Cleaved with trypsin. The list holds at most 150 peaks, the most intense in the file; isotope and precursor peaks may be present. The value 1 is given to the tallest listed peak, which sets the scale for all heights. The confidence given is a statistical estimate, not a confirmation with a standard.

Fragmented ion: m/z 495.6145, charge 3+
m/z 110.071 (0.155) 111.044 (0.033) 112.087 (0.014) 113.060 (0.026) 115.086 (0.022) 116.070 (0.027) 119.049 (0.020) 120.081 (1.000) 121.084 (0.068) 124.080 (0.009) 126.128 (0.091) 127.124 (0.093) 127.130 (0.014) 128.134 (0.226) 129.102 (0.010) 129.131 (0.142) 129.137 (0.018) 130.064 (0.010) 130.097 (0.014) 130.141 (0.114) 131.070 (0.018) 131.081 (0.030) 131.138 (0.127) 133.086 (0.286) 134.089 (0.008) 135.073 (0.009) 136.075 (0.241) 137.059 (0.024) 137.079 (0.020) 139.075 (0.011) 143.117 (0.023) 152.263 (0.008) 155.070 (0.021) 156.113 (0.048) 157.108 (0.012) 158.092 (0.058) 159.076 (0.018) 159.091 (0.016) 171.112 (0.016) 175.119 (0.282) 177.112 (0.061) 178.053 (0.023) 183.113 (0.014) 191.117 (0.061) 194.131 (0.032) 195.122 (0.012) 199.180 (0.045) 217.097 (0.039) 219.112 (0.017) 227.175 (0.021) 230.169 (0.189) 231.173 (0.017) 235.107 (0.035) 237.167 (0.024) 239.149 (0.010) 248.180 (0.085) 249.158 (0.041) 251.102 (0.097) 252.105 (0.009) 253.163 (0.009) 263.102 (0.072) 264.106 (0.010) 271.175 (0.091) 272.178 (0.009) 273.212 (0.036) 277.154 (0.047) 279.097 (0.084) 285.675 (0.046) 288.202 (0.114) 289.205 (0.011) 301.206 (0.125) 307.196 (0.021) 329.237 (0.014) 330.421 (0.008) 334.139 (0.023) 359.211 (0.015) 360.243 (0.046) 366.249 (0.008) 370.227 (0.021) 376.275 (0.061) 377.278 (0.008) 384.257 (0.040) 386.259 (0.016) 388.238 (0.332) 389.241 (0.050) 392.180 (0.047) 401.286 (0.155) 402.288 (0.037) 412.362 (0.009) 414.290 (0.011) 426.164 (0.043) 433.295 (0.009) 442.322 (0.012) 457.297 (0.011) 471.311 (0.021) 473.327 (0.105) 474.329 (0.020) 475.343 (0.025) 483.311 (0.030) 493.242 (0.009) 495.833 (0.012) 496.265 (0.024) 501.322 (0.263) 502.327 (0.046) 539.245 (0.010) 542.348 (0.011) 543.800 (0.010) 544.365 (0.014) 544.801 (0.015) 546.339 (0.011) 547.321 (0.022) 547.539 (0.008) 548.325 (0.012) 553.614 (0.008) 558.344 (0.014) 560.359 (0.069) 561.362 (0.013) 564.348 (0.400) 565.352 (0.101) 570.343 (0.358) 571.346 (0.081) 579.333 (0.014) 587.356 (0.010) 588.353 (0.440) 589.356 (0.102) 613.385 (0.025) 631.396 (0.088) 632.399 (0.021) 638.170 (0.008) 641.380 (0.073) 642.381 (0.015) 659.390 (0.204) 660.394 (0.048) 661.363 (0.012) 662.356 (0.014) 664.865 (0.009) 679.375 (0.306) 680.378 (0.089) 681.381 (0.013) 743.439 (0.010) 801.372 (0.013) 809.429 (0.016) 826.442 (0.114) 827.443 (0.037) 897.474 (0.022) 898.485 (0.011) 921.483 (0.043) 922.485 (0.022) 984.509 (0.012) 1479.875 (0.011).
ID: [TMT6plex]-ASLSAFDYLIR
Certainty: 0.99
Matched intensity: 82%; Bond coverage: 10 of 10; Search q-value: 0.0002
Marked peaks:
- imm(F), 120.081
- b4, 588.353
- y4, 564.348
- b4-H2O, 570.343
- b2, 388.238
- y5, 679.375
- y1, 175.119
- b3, 501.322
- imm(Y), 136.075
- reporter, 128.134
- b5, 659.390
- intact tag, 230.169
- y3, 401.286
- reporter, 129.131
- reporter, 131.138
- b1, 301.206
- y6, 826.442
- reporter, 130.141
- y2, 288.202
- a3, 473.327
- b4 isotope, 589.356
- y4 isotope, 565.352
- int(DY-CO), 251.102
- reporter, 127.124
- reporter, 126.128
- y2-NH3, 271.175
- y5 isotope, 680.378
- a5, 631.396
- int(DY), 279.097
- b4-H2O isotope, 571.346
- b5-H2O, 641.380
- int(FD), 263.102
- a4, 560.359
- imm(F) isotope, 121.084
- int(AF-CO), 191.117
- y1-NH3, 158.092
- b2 isotope, 389.241
- b5 isotope, 660.394
- int(YL), 277.154
- int(DYL), 392.180
- b3 isotope, 502.327
- a2, 360.243
- int(LI-CO), 199.180
- b7, 921.483
- int(FDY), 426.164
- int(YL-CO), 249.158
- y3-NH3, 384.257
- y6 isotope, 827.443
- y3 isotope, 402.288
- a1, 273.212
- int(FD-CO), 235.107
- int(SA-CO), 131.081
- b3-H2O, 483.311
- int(AFD), 334.139
- y7, 897.474
- b7 isotope, 922.485
- y4-NH3, 547.321
- a5 isotope, 632.399
- b2-H2O, 370.227
- int(LI), 227.175
- imm(Y) isotope, 137.079
- a3 isotope, 474.329
- reporter, 129.137
- int(SA), 159.076
- intact tag isotope, 231.173
- int(AF), 219.112
- b5-H2O isotope, 642.381
- imm(R-NH3), 112.087
- reporter, 127.130
- y5 2nd isotope, 681.381
- a4 isotope, 561.362
- y1-H2O, 157.108
- y5-H2O, 661.363
- y8, 984.509
- y4-NH3 isotope, 548.325
- y7 isotope, 898.485
- y4-H2O, 546.339
- y2 isotope, 289.205
- int(FDYL), 539.245
- int(FD) isotope, 264.106
- y2-NH3 isotope, 272.178
- int(DY-CO) isotope, 252.105